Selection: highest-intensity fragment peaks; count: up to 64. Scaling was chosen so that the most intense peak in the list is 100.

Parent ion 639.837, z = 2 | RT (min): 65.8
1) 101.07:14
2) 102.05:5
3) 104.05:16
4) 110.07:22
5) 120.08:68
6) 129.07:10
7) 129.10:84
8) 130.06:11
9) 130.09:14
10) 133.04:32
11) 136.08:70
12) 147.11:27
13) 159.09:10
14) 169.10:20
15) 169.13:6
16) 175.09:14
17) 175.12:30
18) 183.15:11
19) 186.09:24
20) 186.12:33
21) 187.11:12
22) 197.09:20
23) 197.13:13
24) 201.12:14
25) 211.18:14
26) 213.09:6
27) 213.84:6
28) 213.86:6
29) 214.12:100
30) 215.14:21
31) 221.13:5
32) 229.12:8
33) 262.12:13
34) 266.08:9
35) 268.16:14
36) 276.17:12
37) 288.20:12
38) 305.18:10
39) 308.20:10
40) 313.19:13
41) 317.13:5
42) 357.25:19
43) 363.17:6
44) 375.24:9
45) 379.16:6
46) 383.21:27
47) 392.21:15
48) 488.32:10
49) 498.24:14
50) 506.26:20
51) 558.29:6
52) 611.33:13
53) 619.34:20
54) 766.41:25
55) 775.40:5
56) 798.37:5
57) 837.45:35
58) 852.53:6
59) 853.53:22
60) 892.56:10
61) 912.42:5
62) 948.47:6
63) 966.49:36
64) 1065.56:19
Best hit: VNVEAFLNSGTK
P(correct): 0.99
Molecular formula: C56H91N15O19
Theoretical neutral mass: 1277.6616 Da
Bonds covered: 9 of 11
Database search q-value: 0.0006
From protein: Uncharacterized protein (DPMN_133599, A0A9D4FY73)
Position in protein: 84-95
Taxon: Dreissena polymorpha
Measured neutral mass: 1277.659 Da
Stretches of unproven order: V1-N2, G10-T11
Fragment annotation: 102.05 imm. E, 120.08 imm. F, 129.10 y1-H2O, 130.09 y1-NH3, 147.11 y1, 186.12 a2, 197.09 b2-NH3, 214.12 b2, 305.18 y3, 313.19 b3, 392.21 y4, 506.26 y5, 619.34 y6, 766.41 y7, 837.45 y8, 948.47 y9-H2O, 966.49 y9, 1065.56 y10

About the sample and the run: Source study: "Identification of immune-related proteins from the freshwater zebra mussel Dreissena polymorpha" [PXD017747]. Sample source (organism): Dreissena polymorpha. Digested with trypsin. Measurements were performed with Q Exactive HF as the instrument.